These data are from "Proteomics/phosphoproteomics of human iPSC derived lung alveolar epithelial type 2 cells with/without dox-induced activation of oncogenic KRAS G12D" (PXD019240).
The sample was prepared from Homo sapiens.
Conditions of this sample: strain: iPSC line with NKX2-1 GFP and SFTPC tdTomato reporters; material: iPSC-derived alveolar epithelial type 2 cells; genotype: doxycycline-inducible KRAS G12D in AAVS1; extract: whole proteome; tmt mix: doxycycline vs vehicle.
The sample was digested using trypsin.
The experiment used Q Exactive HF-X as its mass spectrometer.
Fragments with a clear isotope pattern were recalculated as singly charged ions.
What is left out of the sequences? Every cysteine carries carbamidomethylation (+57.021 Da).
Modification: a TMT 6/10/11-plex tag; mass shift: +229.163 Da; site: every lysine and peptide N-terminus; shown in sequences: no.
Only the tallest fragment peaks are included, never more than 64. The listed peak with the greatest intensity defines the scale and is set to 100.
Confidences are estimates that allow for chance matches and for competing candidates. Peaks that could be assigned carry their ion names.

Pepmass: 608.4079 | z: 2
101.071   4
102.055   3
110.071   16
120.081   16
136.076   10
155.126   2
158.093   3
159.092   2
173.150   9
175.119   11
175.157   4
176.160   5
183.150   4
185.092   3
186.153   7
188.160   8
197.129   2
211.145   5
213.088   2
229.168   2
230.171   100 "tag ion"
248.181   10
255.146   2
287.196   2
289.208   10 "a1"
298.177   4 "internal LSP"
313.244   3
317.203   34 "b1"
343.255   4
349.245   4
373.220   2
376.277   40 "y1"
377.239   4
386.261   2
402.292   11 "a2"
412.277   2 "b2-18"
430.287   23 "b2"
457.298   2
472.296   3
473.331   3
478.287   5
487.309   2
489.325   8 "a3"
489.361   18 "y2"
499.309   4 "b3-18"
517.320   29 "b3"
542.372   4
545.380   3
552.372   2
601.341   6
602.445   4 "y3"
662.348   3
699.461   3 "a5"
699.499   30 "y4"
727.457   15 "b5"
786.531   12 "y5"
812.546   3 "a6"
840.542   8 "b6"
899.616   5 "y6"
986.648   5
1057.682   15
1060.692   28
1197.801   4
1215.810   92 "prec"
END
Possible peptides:
- SLSPLIK 0.99
Mods: only the fixed ones | Chemical formula: C51[13C]8H104N10[15N]2O14 | Monoisotopic mass: 1214.8004 Da | Error: +0.7 ppm | Order taken from the database: none